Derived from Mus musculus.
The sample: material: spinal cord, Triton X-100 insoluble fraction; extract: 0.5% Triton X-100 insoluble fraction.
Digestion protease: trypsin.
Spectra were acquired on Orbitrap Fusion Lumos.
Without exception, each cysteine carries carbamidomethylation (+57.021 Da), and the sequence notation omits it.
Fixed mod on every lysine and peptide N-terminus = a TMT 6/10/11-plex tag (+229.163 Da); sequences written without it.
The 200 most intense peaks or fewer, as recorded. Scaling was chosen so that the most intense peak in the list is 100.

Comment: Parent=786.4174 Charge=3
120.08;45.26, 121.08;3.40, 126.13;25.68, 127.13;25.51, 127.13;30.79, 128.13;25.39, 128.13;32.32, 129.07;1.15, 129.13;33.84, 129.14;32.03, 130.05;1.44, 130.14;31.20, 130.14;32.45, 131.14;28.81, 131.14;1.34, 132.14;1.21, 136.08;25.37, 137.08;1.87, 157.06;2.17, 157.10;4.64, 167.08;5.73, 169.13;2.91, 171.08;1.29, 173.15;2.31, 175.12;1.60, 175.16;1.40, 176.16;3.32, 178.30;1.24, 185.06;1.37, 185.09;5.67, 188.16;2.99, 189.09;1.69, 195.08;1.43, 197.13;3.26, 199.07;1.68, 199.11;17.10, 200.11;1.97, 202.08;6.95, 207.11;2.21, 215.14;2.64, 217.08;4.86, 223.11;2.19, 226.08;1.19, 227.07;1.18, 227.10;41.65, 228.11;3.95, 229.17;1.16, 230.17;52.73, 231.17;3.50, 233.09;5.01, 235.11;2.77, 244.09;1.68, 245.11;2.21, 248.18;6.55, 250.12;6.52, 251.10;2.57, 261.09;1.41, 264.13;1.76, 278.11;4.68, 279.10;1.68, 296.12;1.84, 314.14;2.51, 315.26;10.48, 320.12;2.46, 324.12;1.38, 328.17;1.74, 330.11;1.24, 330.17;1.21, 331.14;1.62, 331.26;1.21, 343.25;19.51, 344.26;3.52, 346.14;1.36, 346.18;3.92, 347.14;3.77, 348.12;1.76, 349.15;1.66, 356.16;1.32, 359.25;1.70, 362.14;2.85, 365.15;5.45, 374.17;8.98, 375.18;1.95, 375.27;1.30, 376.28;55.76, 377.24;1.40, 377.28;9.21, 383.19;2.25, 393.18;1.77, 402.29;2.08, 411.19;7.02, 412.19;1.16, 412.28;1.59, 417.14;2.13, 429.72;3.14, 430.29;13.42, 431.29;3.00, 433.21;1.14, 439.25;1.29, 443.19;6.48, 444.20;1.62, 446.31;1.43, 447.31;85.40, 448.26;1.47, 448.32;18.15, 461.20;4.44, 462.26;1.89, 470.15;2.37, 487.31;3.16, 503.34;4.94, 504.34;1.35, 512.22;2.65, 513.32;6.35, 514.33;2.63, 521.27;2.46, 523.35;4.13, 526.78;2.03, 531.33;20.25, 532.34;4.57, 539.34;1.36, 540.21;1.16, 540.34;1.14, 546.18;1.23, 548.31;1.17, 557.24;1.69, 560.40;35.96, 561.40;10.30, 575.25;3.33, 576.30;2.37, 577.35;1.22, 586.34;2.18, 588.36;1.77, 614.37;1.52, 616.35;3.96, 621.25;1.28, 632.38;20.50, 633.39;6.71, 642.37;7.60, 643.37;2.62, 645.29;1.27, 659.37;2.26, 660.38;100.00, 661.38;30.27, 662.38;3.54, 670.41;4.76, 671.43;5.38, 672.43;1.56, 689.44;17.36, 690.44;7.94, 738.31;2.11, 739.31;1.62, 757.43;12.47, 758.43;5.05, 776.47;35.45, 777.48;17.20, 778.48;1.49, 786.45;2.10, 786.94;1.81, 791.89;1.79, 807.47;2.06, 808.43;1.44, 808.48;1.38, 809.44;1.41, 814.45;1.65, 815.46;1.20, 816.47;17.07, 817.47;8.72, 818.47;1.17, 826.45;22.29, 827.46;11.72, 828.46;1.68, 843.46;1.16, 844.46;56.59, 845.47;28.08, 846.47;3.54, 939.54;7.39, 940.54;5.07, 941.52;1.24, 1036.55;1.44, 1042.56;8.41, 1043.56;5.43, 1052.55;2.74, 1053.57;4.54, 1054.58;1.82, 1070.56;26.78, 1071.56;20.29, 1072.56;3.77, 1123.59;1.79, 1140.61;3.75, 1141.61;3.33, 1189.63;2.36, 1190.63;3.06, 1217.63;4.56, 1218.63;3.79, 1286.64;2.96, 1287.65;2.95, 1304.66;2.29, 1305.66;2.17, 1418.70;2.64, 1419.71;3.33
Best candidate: LSTEPSPEFSNYSEIAK (99%)
Modifications: only the fixed ones | Calculated mass: 2356.2204 Da | Precursor error: +4.2 ppm | Bond coverage: 16 of 16 | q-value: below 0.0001 | Species: Mus musculus
Fragment matches: immonium F at 120.08 | immonium F M+1 at 121.08 | reporter ion at 126.13 | reporter ion at 127.13 | reporter ion at 127.13 | reporter ion at 128.13 | reporter ion at 128.13 | reporter ion at 129.13 | reporter ion at 129.14 | reporter ion at 130.14 | reporter ion at 130.14 | reporter ion at 131.14 | reporter ion at 131.14 | reporter ion M+1 at 132.14 | immonium Y at 136.08 | immonium Y M+1 at 137.08 | internal PS-CO at 157.10 | internal PS-H2O at 167.08 | internal ST-H2O at 171.08 | internal PS at 185.09 | internal ST at 189.09 | internal SE-H2O at 199.07 | internal EP-CO at 199.11 | internal EP-CO M+1 at 200.11 | internal SN at 202.08 | internal FS-CO at 207.11 | internal SE at 217.08 | internal YS-CO at 223.11 | internal EP at 227.10 | internal EP M+1 at 228.11 | tag ion at 230.17 | tag ion M+1 at 231.17 | internal YS-H2O at 233.09 | internal FS at 235.11 | internal NY-CO at 250.12 | internal YS at 251.10 | internal NY at 278.11 | internal EPS-H2O at 296.12 | internal EPS at 314.14 | a1 at 315.26 | internal SEI at 330.17 | internal FSN-H2O at 331.14 | b1 at 343.25 | b1 M+1 at 344.26 | internal SNY-H2O at 347.14 | internal FSN at 349.15 | internal PEF-H2O at 356.16 | y1-NH3 at 359.25 | internal SNY at 365.15 | internal PEF at 374.17 | internal PEF M+1 at 375.18 | y1 at 376.28 | y1 M+1 at 377.28 | a2 at 402.29 | internal EPSP at 411.19 | internal EPSP M+1 at 412.19 | b2-H2O at 412.28 | b2 at 430.29 | b2 M+1 at 431.29 | y2 at 447.31 | y2 M+1 at 448.32 | internal SPEF at 461.20 | a3 at 503.34 | a3 M+1 at 504.34 | internal FSNY at 512.22 | b3-H2O at 513.32 | b3-H2O M+1 at 514.33 | b3 at 531.33 | b3 M+1 at 532.34 | y3 at 560.40 | y3 M+1 at 561.40 | internal PEFSN at 575.25 | a4 at 632.38 | a4 M+1 at 633.39 | b4-H2O at 642.37 | b4-H2O M+1 at 643.37 | internal PSPEFS at 645.29 | b4 at 660.38 | b4 M+1 at 661.38 | b4 M+2 at 662.38 | y4-H2O at 671.43 | y4-H2O M+1 at 672.43 | y4 at 689.44 | y4 M+1 at 690.44 | internal PEFSNY at 738.31 | internal PEFSNY M+1 at 739.31 | b5 at 757.43 | b5 M+1 at 758.43 | y5 at 776.47 | y5 M+1 at 777.48 | y5 M+2 at 778.48 | a6 at 816.47 | a6 M+1 at 817.47 | a6 M+2 at 818.47 | b6-H2O at 826.45 | b6-H2O M+1 at 827.46 | b6-H2O M+2 at 828.46 | b6 at 844.46 | b6 M+1 at 845.47 | b6 M+2 at 846.47 | y6 at 939.54 | y6 M+1 at 940.54 | b7 at 941.52 | y7-NH3 at 1036.55 | a8 at 1042.56 | a8 M+1 at 1043.56 | b8-H2O at 1052.55 | y7 at 1053.57 | y7 M+1 at 1054.58 | b8 at 1070.56 | b8 M+1 at 1071.56 | b8 M+2 at 1072.56 | y8-NH3 at 1123.59 | y8 at 1140.61 | y8 M+1 at 1141.61 | a9 at 1189.63 | a9 M+1 at 1190.63 | b9 at 1217.63 | b9 M+1 at 1218.63 | b10-H2O at 1286.64 | b10-H2O M+1 at 1287.65 | b10 at 1304.66 | b10 M+1 at 1305.66 | b11 at 1418.70 | b11 M+1 at 1419.71